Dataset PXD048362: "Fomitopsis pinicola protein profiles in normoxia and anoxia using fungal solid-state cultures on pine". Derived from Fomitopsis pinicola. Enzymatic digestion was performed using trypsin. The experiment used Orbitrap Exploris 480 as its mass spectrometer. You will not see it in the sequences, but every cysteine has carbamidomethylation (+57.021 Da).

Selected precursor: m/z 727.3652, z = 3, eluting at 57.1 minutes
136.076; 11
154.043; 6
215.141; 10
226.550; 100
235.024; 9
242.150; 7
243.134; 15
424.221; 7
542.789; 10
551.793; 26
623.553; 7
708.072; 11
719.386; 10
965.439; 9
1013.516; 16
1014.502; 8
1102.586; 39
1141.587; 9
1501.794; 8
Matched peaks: 719.386 [y6] | 1102.586 [y10] | 551.793 [y10²⁺] | 243.134 [b2] | 965.439 [b8] | 542.789 [y10-H2O²⁺] | 215.141 [a2]
Peptide call: IEEGEM(ox)FLLPANTPHNPVR
Match probability: 0.60
Observed mass: 2179.074 Da